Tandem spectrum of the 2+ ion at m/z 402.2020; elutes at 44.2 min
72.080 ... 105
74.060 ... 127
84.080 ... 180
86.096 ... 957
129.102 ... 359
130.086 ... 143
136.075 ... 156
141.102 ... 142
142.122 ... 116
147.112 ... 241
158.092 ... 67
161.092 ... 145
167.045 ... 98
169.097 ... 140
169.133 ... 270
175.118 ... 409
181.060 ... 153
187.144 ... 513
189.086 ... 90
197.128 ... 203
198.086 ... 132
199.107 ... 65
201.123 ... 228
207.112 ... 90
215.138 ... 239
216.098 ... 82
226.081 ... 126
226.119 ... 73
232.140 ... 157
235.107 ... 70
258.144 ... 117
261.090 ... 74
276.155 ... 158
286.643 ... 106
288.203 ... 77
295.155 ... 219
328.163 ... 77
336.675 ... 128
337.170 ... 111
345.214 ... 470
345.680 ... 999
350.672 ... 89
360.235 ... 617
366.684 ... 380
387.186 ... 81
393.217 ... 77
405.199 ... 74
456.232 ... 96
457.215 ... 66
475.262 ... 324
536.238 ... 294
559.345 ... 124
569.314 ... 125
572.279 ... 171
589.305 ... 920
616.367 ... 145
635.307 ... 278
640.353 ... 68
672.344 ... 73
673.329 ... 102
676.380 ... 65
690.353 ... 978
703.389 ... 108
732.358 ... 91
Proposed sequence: APVMEEK [99%]
Mods: none
Calculated mass: 802.3895 Da
Error: -0.1 ppm
Share of listed intensity explained: 20%
Bond coverage: 6 of 6
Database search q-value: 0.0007
Observed mass: 802.389 Da
Peak annotations:
- y6^2+, 366.684
- y1-H2O, 129.102
- y4, 536.238
- y5, 635.307
- y1, 147.112
- imm. K-NH3, 84.080
- y2, 276.155
- y1-NH3, 130.086
- a2, 141.102
- b2, 169.097
- y2-H2O, 258.144
- imm. V, 72.080
- y6, 732.358
- y3-H2O, 387.186
- y3, 405.199

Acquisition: Recorded for this sample: organism: Saccharomyces cerevisiae. Proteolytic enzyme: trypsin. Fragmentation type: HCD.